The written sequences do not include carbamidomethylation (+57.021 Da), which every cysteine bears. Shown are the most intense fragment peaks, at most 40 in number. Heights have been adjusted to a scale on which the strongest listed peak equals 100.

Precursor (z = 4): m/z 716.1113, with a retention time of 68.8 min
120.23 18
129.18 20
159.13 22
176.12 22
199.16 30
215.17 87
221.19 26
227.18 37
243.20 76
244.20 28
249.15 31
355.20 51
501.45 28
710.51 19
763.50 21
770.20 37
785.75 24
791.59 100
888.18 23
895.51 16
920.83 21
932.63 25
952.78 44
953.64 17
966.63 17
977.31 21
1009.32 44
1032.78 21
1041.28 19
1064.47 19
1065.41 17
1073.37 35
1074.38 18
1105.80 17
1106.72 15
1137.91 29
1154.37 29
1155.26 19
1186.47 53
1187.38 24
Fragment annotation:
mz,ion
501.45,y4
763.50,y6
888.18,y14++
952.78,y15++
1009.32,y16++
1073.37,y17++
1137.91,y18++
1186.47,y19++
243.20,b2
129.18,y1-H2O
227.18,y2-NH3
1041.28,b17-H2O++
215.17,a2
120.23,imm(F)
Interpretation: IEFTPEQIEEFKEAFM(ox)LFDRTPK (90%)
Chemical formula: C132H197N29O40S
Monoisotopic mass: 2860.3993 Da
Matched intensity: 44%
Bonds covered: 9 of 22
Protein: Myosin light chain 3 (MYL3, P08590)
Residues: 44-66
Species: Homo sapiens

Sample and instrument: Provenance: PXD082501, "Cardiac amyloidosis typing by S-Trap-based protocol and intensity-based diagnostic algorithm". The sample was obtained from Homo sapiens. Sample details: material: endomyocardial biopsy, amyloid-rich microdissected area; clinical group: cardiac amyloidosis; extract: S-Trap tryptic digest. Digestion was done with trypsin. Mass spectrometer: Orbitrap Fusion. Fragmentation method: HCD. MS2 resolution: low (0.5 m/z tolerance).